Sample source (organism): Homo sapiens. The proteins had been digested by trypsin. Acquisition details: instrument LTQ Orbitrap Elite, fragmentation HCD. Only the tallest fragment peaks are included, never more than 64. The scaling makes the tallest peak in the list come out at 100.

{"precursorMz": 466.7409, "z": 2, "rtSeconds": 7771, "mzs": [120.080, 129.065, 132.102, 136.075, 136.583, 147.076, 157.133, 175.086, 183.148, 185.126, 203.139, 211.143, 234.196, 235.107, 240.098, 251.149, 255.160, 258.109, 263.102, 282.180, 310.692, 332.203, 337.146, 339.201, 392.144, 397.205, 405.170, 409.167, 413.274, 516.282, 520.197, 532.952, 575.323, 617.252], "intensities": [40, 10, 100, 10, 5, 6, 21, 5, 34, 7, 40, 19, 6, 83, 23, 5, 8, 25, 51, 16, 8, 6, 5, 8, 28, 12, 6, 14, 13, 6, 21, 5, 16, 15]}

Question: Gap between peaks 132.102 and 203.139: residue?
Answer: Gap of 71.037 observed, consistent with residue mass 71.037 for alanine (A).

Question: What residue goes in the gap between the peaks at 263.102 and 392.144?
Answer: Difference 129.042, in line with glutamate (E) (residue mass 129.043).

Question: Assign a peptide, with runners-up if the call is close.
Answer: DFEQPLAI, secure

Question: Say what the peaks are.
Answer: imm F = 120.080, y1 = 132.102, PL-CO internal = 183.148, y2-H2O = 185.126, y2 = 203.139, PL internal = 211.143, a2 = 235.107, EQ-H2O internal = 240.098, EQ internal = 258.109, b2 = 263.102, PLA internal = 282.180, QPL internal = 339.201, b3 = 392.144, y4 = 413.274, b4 = 520.197, b5 = 617.252

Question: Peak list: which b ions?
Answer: b2, b3, b4 and b5.